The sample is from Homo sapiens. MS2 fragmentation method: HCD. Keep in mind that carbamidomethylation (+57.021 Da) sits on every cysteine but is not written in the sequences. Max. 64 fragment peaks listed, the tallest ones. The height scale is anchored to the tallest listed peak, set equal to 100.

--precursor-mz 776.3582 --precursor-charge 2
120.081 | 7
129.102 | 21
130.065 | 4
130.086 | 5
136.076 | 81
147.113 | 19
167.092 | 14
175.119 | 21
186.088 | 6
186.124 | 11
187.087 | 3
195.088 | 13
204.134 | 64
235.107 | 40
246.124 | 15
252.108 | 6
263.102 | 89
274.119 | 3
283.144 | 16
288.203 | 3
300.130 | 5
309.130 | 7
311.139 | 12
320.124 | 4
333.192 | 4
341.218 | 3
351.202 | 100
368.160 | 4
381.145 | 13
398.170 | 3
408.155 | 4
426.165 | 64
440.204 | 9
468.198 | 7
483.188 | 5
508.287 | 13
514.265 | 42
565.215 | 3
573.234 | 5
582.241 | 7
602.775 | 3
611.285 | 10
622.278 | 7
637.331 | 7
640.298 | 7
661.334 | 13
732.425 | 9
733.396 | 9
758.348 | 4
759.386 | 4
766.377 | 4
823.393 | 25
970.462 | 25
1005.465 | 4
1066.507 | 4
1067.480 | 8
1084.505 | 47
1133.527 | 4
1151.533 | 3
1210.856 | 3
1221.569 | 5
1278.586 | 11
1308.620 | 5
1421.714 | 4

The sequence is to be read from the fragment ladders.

Precursor m/z = 776.3582, charge = 2+, neutral mass = 1550.702 Da.

y ladder, starting at 19.018 for water plus a proton, read from the C-terminus:
y1 175.119: +156.101 = R
y2 288.203: +113.084 = L/I
y4 508.287: +220.084 = a mass that would fit G + Y
y5 637.331: +129.044 = E
y6 766.377: +129.046 = E
y7 823.393: +57.016 = G
y8 970.462: +147.069 = F
y9 1084.505: +114.043 = N
y10 1221.569: +137.064 = H
y11 1278.586: +57.017 = G
Subtracting the last y ion from MH+: 273.12 = a mass that would fit C(+57.02) + L/I, or S + W

From the N-terminus, the b series, with one proton (1.007) as its origin:
b2 274.119: +273.112 = a mass that would fit C(+57.02) + L/I, or S + W
b4 468.198: +194.079 = a mass that would fit G + H
b5 582.241: +114.043 = N

So far the sequence reads <gap 273.112>GHNFGEE<gap 220.084>LR, with masses in place of the unread parts. L is written for L/I.

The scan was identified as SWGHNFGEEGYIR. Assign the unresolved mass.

- SW: calculated 273.111, observed 273.112
- GY: calculated 220.085, observed 220.084
The peptide's calculated mass is 1550.690 Da.

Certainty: 0.90
Ions assigned: 175.119 y1 +R, 288.203 y2 +I, 508.287 y4 +GY, 637.331 y5 +E, 766.377 y6 +E, 823.393 y7 +G, 970.462 y8 +F, 1084.505 y9 +N, 1221.569 y10 +H, 611.285 y10(2+), 1278.586 y11 +G, 274.119 b2 +SW, 468.198 b4 +GH, 582.241 b5 +N, 1067.480 y9-17, 602.775 y10-17(2+), 565.215 b5-17, 246.124 a2, 440.204 a4, 309.130 int. GHN, 120.081 Imm-F, 136.076 Imm-Y